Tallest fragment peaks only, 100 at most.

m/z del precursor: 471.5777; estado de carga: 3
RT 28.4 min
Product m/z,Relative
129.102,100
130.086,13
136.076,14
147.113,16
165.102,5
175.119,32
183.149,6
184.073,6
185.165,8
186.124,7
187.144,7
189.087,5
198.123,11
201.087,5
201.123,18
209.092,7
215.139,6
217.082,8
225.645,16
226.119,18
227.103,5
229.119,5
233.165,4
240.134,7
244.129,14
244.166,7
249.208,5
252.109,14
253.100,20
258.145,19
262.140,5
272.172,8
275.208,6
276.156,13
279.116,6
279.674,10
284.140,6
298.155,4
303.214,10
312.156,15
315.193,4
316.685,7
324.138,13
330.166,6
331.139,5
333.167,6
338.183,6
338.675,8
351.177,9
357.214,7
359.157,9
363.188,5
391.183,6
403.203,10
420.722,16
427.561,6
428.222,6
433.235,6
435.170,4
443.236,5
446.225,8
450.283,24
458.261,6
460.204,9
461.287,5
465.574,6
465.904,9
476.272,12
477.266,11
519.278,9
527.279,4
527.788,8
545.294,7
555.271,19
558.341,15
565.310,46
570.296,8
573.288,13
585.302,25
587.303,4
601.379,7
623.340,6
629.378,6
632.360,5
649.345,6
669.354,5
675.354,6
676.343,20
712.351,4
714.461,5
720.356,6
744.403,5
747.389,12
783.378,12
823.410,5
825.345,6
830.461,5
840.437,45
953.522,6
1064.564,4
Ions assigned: y4 565.310, y6 840.437, y1 175.119, y9^2 585.302, y3 450.283, y5-NH3 676.343, b2-H2O 226.119, y3^2 225.645, y6^2 420.722, internal DTL-H2O 312.156, b2 244.129, b5 573.288, y7^2 477.266, y2 303.214, y8-NH3^2 519.278, precursor-NH3^3 465.904, b3 359.157, b4 460.204, y5-NH3^2 338.675, y8^2 527.788, a5 545.294, b6 720.356, y5-H2O 675.354, y7 953.522, internal DTL 330.166, y10^2 649.345, y5-H2O^2 338.183, precursor-H2O^3 465.574, internal KDTL 458.261, y10^3 433.235, b2-NH3 227.103, y6-NH3 823.410
Putative peptide: N[Deamidated]KDTLFQDFKR, 99%
Mods: deamidation on N1; Chemical formula: C63H97N17O20; Calculated mass: 1411.7096 Da; Mass error: +1.2 ppm; Matched intensity: 40%; Bonds covered: 10 of 10; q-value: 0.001; Order taken from the database: none

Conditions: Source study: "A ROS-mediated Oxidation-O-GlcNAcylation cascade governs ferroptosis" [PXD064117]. The sample material stems from Homo sapiens. FOXK2 immunoprecipitates digested by S-Trap with trypsin/LysC; OGT gel bands in-gel trypsin digested, C8 ZipTip cleanup. nanoAcquity UPLC C18 nanoLC on Orbitrap Fusion Lumos; HCD-product-dependent EThcD for FOXK2, HCD for OGT. Recorded for this sample: material: gel band of OGT protein; extract: SDS-PAGE in-gel trypsin digest. Digestion: trypsin. MS2 spectra: HCD, acquired on Orbitrap Fusion Lumos.